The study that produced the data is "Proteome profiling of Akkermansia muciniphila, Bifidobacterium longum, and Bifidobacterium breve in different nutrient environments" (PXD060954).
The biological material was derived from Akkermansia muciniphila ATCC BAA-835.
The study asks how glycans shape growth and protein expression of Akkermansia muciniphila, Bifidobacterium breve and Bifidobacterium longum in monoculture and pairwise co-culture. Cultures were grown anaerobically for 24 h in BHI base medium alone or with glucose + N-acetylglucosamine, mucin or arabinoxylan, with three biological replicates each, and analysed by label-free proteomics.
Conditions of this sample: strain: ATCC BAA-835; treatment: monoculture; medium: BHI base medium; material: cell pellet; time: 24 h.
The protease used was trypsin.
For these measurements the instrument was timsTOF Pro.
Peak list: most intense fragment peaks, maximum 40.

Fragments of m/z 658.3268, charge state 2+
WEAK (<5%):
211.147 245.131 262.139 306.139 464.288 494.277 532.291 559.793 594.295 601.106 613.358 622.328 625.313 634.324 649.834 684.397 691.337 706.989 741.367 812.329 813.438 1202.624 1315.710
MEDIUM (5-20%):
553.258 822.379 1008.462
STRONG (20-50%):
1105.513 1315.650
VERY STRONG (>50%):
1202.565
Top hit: LPPWMGGGEMIK
Reliability: 0.99
Mods: none
Matched intensity: 89%
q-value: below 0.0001
Protein's organism: Akkermansia muciniphila
Residues whose order the peaks leave open: G7-K12
Marked peaks: [(634.324, "y6"), (691.337, "y7 +G"), (822.379, "y8 +M"), (1008.462, "y9 +W"), (1105.513, "y10 +P"), (553.258, "y10^2"), (1202.565, "y11 +P"), (211.147, "b2 +LP"), (494.277, "b4 +PW"), (625.313, "b5 +M"), (1315.650, "precursor"), (245.131, "internal-MI")]